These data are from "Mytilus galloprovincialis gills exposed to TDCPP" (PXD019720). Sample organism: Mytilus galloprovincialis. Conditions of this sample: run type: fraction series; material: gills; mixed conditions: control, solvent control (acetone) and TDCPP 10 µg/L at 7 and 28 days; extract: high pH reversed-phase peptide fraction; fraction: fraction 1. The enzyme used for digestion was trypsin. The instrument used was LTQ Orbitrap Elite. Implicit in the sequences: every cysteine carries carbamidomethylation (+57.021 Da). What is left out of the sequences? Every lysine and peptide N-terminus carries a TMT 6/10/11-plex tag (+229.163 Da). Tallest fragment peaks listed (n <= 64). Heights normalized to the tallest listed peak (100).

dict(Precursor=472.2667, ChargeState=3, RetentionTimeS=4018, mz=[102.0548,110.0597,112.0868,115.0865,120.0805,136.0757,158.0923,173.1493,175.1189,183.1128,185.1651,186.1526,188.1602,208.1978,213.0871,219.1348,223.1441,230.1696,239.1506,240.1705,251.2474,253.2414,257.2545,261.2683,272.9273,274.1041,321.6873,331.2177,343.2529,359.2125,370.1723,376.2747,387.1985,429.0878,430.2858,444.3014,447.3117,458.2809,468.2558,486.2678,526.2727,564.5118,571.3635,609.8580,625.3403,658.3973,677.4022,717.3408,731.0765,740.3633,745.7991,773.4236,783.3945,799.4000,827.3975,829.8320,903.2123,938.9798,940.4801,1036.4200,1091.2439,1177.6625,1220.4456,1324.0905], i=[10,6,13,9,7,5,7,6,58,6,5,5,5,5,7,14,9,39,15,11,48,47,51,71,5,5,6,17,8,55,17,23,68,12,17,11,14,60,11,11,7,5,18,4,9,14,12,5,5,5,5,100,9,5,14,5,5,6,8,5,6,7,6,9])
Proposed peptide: EVISDVRPDR (0.99)
Formula: C57[13C]4H104N17[15N]O20; Precursor error: +0.3 ppm; Share of listed intensity explained: 52%; Bonds covered: 7 of 9; Organism: Mytilus galloprovincialis; Measured neutral mass: 1413.778 Da
Annotation: 102.0548 immonium E, 112.0868 immonium R-NH3, 158.0923 y1-NH3, 175.1189 y1, 213.0871 internal PD, 230.1696 tag ion, 321.6873 y5++, 331.2177 a1, 359.2125 b1, 370.1723 y3-NH3, 387.1985 y3, 430.2858 a2, 458.2809 b2, 468.2558 internal DVRP, 526.2727 y4-NH3, 571.3635 b3, 625.3403 y5-NH3, 658.3973 b4, 740.3633 y6-NH3, 773.4236 b5, 827.3975 y7-NH3, 940.4801 y8-NH3